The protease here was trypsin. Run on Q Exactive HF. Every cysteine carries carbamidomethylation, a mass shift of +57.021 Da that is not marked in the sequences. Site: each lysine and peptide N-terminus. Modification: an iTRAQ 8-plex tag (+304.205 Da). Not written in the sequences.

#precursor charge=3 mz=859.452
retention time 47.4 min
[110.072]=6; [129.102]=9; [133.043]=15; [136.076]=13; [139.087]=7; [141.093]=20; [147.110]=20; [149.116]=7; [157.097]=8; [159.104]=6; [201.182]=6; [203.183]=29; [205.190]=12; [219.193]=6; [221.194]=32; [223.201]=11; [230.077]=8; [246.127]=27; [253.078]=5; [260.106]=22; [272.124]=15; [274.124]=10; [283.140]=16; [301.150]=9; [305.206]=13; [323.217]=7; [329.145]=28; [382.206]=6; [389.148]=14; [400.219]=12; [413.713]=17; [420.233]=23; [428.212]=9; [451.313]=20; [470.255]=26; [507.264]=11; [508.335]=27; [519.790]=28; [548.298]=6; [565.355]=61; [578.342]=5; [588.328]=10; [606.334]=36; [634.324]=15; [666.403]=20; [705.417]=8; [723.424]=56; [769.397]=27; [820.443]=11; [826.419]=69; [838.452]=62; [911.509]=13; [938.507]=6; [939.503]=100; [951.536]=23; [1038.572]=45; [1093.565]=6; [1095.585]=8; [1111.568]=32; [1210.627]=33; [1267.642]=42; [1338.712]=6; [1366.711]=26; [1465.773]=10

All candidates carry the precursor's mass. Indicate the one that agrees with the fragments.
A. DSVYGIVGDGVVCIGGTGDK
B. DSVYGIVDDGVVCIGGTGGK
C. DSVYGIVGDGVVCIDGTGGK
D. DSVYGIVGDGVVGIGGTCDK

C - DSVYGIVGDGVVCIDGTGGK. Count the b and y ions that match: 16 for A, 12 for B, 20 for C and 14 for D.

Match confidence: almost certain
What each peak is:
451.313 → y1+
508.335 → y2+
565.355 → y3+
666.403 → y4+
723.424 → y5+
838.452 → y6+
951.536 → y7+
1111.568 → y8+
420.233 → b1+
507.264 → b2+
606.334 → b3+
769.397 → b4+
826.419 → b5+
939.503 → b6+
1038.572 → b7+
1095.585 → b8+
1210.627 → b9+
1267.642 → b10+
1366.711 → b11+
1465.773 → b12+
705.417 → y5-H2O+
820.443 → y6-H2O+
1093.565 → y8-H2O+
588.328 → b3-H2O+
578.342 → a3+
911.509 → a6+
1338.712 → a11+
129.102 → internal VG-CO
157.097 → internal VG
230.077 → internal GDG
260.106 → internal VC
272.124 → internal VGD
329.145 → internal VGDG
389.148 → internal CID
133.043 → imm(C(cam))
136.076 → imm(Y)